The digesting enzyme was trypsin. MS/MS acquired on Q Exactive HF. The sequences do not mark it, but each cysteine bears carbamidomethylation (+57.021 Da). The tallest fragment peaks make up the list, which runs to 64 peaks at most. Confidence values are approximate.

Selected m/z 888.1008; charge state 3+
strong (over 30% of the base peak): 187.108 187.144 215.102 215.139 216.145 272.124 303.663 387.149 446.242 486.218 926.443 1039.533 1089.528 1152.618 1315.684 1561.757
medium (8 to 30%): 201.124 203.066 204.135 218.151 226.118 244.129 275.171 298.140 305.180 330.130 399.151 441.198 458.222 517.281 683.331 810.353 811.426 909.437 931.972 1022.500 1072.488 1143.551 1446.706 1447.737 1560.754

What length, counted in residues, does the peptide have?
24 residues in total.

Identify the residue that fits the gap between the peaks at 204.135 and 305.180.
The step is 101.045; threonine (T) has residue mass 101.048 and matches it.

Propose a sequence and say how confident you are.
1. GDVDVDSISTLNMYLLDKTNYTGK	secure, 99%

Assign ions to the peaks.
[(387.15, "b4"), (215.10, "internal DV"), (1315.68, "y11"), (187.14, "internal TL-CO"), (1152.62, "y10"), (215.14, "internal TL"), (187.11, "y2-NH3"), (272.12, "b3"), (1039.53, "y9"), (486.22, "b5"), (1561.76, "y13 iso1"), (926.44, "y8"), (811.43, "y7"), (1560.75, "y13"), (1446.71, "y12"), (330.13, "internal DVD"), (683.33, "y6"), (909.44, "y8-NH3"), (204.14, "y2"), (201.12, "internal SI"), (305.18, "y3"), (458.22, "a5"), (1022.50, "y9-NH3"), (244.13, "a3"), (203.07, "internal DS")]

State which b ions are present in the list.
b3, b4 and b5.